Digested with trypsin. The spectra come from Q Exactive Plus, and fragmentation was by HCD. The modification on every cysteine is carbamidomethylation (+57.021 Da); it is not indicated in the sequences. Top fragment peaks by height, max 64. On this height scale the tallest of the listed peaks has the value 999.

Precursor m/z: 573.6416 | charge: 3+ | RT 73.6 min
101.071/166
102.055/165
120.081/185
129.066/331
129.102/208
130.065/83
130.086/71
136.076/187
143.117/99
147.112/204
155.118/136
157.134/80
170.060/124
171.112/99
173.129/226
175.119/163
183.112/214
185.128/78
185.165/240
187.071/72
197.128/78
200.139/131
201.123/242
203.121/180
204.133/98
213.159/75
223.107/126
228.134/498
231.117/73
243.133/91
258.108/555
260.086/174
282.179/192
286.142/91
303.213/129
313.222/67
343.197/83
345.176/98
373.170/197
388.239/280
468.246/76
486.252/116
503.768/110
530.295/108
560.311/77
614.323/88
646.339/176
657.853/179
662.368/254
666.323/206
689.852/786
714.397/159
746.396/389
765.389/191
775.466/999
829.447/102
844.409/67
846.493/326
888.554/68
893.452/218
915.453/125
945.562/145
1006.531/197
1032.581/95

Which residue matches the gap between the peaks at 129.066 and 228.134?
Difference 99.068, in line with valine (V) (residue mass 99.068).

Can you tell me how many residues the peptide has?
The peptide is 16 residues long.

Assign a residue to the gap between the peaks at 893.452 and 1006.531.
Gap: 113.079 | Match: leucine or isoleucine (L/I) | Residue mass: 113.084

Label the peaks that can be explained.
y_1 +K (147.112), y_2 +R (303.213), y_5 +TM(ox)D (666.323), y_6 +V (765.389), y_7 +Q (893.452), y_8 +L (1006.531), y_8++ (503.768), y_9++ +I (560.311), y_11++ +GD (646.339), y_12++ +S (689.852), y_13++ +I (746.396), b_2 +GA (129.066), b_3 +V (228.134), y_1-H2O (129.102), y_1-NH3 (130.086), y_7-CH4SO (829.447), y_12-CH4SO++ (657.853), a_2 (101.071), a_3 (200.139), internal SGD (260.086), internal GDI (286.142), internal ISGD (373.170)

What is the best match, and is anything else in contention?
GAVISGDILQVTM(ox)DRK
Assignment confidence: very strong
Likely co-fragmented peptide: LSVAITEITAK (2+, m/z 573.34): b_2 (201.123), y_6 (662.368), b_7 (714.397), y_8 (846.493), y_9 (945.562)